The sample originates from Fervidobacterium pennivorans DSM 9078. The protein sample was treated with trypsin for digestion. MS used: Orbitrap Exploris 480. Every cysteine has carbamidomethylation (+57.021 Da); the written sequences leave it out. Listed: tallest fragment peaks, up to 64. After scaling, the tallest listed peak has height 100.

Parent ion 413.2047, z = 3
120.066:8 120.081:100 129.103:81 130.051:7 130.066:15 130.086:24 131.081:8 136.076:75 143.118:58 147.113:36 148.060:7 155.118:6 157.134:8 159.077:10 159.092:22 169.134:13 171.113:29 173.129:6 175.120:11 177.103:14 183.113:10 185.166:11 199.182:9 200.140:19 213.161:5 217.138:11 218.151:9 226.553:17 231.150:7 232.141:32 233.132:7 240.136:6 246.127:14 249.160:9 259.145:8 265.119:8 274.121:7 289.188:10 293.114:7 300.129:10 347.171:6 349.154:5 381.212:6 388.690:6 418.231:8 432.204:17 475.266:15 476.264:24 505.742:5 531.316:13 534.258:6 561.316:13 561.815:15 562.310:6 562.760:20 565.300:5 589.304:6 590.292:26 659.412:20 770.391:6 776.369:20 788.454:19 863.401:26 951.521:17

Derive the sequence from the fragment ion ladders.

Charge 3+ and m/z 413.2047 put the neutral mass of the precursor at 1236.592 Da.

y series, C-terminal end first, starting from the mass of water plus a proton (19.018):
y1 175.120: +156.102 = R
y2 232.141: +57.021 = G
y3 347.171: +115.030 = possibly D
y4 475.266: +128.095 = K
y5 590.292: +115.026 = D
y6 776.369: +186.077 = W
y7 863.401: +87.032 = S
Going from the last y ion to the whole peptide (MH+): 374.20 = a gap (residues unknown)

These steps get as far as [374.20]SWDK[115.030]GR, leaving the gaps open.

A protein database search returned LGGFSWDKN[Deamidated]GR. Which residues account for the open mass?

374.20 Da is LGGF, whose residues add up to 374.195.
115.030 Da is N[Deamidated], whose residues add up to 115.027.
The peptide's calculated mass is 1236.589 Da.

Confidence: almost certain, 99%
Peak identities:
immonium F	120.081
a2	143.118
y2	232.141
b2	171.113
y5	590.292
y7	863.401
immonium W	159.092
y6	776.369
y10++	562.760
a3	200.140
y7++	432.204
y4	475.266
y1	175.120
y3	347.171
y9++	534.258
y6++	388.690
internal GGFS	349.154
y8++	505.742